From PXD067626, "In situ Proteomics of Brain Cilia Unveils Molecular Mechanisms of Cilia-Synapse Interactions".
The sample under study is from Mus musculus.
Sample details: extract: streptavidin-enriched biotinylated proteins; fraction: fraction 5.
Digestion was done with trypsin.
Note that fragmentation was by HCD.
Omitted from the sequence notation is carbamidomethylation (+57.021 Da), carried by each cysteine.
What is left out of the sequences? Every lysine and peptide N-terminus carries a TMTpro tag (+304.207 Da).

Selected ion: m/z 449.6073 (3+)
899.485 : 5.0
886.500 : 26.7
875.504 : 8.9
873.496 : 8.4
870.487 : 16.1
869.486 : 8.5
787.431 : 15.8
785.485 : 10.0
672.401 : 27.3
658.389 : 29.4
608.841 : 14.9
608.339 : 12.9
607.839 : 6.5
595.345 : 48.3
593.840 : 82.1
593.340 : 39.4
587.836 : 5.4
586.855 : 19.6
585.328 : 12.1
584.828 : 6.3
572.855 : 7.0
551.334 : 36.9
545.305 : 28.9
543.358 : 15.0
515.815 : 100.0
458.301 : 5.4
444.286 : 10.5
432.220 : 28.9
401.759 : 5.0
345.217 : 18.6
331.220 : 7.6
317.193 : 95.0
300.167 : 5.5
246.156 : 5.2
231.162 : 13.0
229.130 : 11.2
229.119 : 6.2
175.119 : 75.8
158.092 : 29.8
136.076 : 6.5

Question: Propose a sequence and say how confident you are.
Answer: RVELLDAAR
Assignment confidence: almost certain
Close rivals: none

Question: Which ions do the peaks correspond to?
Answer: y1-NH3 (158.09); y1 (175.12); VE internal (229.12); y2-NH3 (229.13); b1^2 (231.16); y2 (246.16); y3-NH3 (300.17); y3 (317.19); b3^2 (345.22); b4^2 (401.76); y4 (432.22); b5^2 (458.30); b6^2 (515.82); b2-NH3 (543.36); y5 (545.31); b7^2 (551.33); b8^2 (586.86); y6 (658.39); b3-NH3 (672.40); b4-NH3 (785.49); y7 (787.43); y8 (886.50)

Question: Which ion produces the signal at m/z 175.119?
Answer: m/z 175.119: y1, the last residue (R), charge 1+.

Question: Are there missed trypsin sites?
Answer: The sequence shows 1: after R1.